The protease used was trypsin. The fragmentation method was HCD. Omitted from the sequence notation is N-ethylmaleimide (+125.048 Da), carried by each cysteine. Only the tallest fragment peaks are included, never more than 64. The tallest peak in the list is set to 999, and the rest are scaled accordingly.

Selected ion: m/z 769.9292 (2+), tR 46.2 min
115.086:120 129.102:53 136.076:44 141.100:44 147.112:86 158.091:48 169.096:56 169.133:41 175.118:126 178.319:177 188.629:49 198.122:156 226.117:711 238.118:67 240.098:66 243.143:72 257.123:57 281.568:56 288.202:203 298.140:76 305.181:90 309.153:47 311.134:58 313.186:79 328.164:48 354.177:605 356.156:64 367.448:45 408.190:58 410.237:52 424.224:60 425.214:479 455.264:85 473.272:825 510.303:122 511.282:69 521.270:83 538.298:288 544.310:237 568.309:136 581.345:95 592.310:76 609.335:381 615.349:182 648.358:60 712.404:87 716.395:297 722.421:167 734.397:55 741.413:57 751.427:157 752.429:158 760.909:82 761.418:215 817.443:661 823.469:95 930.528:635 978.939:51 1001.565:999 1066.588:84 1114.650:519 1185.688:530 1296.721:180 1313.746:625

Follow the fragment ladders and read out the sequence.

Precursor m/z = 769.9292, charge = 2+, neutral mass = 1537.844 Da.

The y ions, taken from the C-terminus, build up from water plus a proton (19.018):
y1 147.112: +128.094 = K
y3 305.181: +158.069 = tentatively A + S, or G + T, order unknown
y5 473.272: +168.091 = tentatively A + P, order unknown
y6 544.310: +71.038 = A
y7 615.349: +71.039 = A
y8 716.395: +101.046 = T
y9 817.443: +101.048 = T
y10 930.528: +113.085 = L/I
y11 1001.565: +71.037 = A
y12 1114.650: +113.085 = L/I
y13 1185.688: +71.038 = A
y14 1313.746: +128.058 = Q
Mass difference, last y ion to MH+: 225.11 = tentatively P + Q, order unknown

Reading from the N-terminal end, the b series starts at a proton (1.007):
b2 226.117: +225.110 = tentatively P + Q, order unknown
b3 354.177: +128.060 = Q
b4 425.214: +71.037 = A
b5 538.298: +113.084 = L/I
b6 609.335: +71.037 = A
b7 722.421: +113.086 = L/I
b8 823.469: +101.048 = T
b(n) 1066.588: +243.119 = tentatively D + K, or G + W, or R + S, order unknown

The steps fix [225.110 Da]QALALTTAA[168.091 Da][158.069 Da]K, where a mass stands for residues that they leave open. L is written for L/I.

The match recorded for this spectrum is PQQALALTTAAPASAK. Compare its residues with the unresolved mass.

PQ accounts for the 225.110 gap (calc. 225.111).
PA accounts for the 168.091 gap (calc. 168.090).
SA accounts for the 158.069 gap (calc. 158.069).
The whole peptide comes to 1537.846 Da, against 1537.844 measured.

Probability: 99%
Assigned peaks: y1-H2O = 129.102, y1 = 147.112, int. AP = 169.096, a2 = 198.122, b2 = 226.117, int. QQ = 257.123, y3 = 305.181, int. QAL = 313.186, int. QQA = 328.164, b3 = 354.177, b4-NH3 = 408.190, b4 = 425.214, y5-H2O = 455.264, y5 = 473.272, a5 = 510.303, b5-NH3 = 521.270, b5 = 538.298, y6 = 544.310, a6 = 581.345, b6-NH3 = 592.310, b6 = 609.335, y7 = 615.349, y15-H2O++ = 712.404, y8 = 716.395, b7 = 722.421, precursor-NH3++ = 761.418, y9 = 817.443, b8 = 823.469, y10 = 930.528, y11 = 1001.565, b11 = 1066.588, y12 = 1114.650, y13 = 1185.688, y14-NH3 = 1296.721, y14 = 1313.746